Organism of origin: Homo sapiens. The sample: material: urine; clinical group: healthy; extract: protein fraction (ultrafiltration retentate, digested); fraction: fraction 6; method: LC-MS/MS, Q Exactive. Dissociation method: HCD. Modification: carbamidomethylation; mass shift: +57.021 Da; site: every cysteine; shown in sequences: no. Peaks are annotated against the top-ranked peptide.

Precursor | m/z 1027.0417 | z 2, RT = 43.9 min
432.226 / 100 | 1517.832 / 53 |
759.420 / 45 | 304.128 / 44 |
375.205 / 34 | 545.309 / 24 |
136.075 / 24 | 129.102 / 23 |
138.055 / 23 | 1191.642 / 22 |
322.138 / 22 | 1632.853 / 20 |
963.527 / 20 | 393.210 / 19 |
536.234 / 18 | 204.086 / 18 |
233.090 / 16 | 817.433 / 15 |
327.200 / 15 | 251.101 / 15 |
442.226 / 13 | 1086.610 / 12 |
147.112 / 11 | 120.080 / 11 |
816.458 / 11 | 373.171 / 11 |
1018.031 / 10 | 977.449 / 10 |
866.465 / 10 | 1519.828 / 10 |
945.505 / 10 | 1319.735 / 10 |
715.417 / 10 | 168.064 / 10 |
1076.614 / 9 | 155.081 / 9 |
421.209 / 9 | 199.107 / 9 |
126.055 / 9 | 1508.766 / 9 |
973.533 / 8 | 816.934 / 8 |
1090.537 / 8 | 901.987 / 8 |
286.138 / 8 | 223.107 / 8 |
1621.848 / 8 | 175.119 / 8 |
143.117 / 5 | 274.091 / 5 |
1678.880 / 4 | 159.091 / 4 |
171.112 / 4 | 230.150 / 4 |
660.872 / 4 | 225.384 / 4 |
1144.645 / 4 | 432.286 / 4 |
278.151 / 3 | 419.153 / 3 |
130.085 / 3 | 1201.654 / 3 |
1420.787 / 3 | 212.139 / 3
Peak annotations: [(120.08, "imm F"), (129.10, "y1-H2O"), (130.09, "y1-NH3"), (136.08, "imm Y"), (143.12, "internal AV-CO"), (147.11, "y1"), (155.08, "internal GP"), (171.11, "internal AV"), (199.11, "internal PT"), (212.14, "internal TK-H2O"), (223.11, "a2"), (230.15, "internal TK"), (233.09, "b2-H2O"), (251.10, "b2"), (278.15, "y2"), (286.14, "internal AVD"), (304.13, "b3-H2O"), (322.14, "b3"), (327.20, "internal PTK"), (373.17, "internal SAVD"), (375.21, "y3"), (393.21, "a4"), (421.21, "b4"), (432.23, "y4"), (442.23, "internal DPTK"), (536.23, "b5"), (545.31, "y5"), (715.42, "y7"), (759.42, "y14(2+)"), (816.46, "y8"), (816.93, "y15(2+)"), (817.43, "y15(2+) iso1"), (866.47, "y16(2+)"), (901.99, "y17(2+)"), (945.51, "y18(2+)"), (963.53, "y9"), (977.45, "b9"), (1018.03, "prec-H2O(2+)"), (1076.61, "y10"), (1090.54, "b10"), (1191.64, "y11"), (1319.74, "y12"), (1420.79, "y13"), (1508.77, "b14"), (1517.83, "y14"), (1621.85, "b15"), (1632.85, "y15"), (1678.88, "b16")]
Match: YSAVDPTKDIFTGLIGPMK
Assignment confidence: near certain
Modified residues: none
Calculated monoisotopic mass: 2052.0602 Da
Error: +4.2 ppm
Explained intensity: 86%
Bond coverage: 17 of 18
Measured neutral mass: 2052.069 Da
Order taken from the database: G13-L14